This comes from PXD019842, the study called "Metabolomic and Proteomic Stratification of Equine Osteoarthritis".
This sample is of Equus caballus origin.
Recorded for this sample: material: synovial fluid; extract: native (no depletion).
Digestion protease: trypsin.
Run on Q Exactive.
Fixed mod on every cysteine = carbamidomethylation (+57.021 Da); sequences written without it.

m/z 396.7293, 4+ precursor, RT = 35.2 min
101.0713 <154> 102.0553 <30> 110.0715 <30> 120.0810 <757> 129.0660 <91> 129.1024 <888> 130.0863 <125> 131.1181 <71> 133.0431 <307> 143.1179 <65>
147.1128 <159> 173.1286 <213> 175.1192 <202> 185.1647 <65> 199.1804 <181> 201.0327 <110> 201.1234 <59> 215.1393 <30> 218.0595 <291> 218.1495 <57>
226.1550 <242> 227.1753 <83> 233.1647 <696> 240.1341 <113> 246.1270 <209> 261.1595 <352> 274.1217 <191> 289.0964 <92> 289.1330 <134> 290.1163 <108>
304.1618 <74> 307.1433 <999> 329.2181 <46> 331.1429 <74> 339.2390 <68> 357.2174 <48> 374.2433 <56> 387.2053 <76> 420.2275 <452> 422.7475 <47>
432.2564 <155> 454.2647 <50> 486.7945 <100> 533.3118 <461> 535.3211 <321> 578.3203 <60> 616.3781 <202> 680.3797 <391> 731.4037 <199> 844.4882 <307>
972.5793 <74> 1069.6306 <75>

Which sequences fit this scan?
AGCLIPKLDALKER (near certain)

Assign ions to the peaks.
175.1192 y1; 304.1618 y2; 432.2564 y3; 616.3781 y5; 731.4037 y6; 844.4882 y7; 422.7475 y7++; 972.5793 y8; 486.7945 y8++; 1069.6306 y9; 535.3211 y9++; 357.2174 y9+++; 129.0660 b2; 289.0964 b3; 101.0713 a2; 331.1429 GCL internal; 339.2390 IPK internal; 387.2053 CLI internal; 454.2647 PKLD internal; 102.0553 Imm-E; 133.0431 Imm-C(cam)

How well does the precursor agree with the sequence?
theoretical_mz=396.7289; error=+1.0 ppm.

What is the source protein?
Albumin (ALB, A0A3Q2I2E9), residues 235 to 248.

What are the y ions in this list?
y1, y2, y3, y5, y6, y7, y8 and y9.

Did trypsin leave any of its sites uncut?
2 in total, after K7 and K12.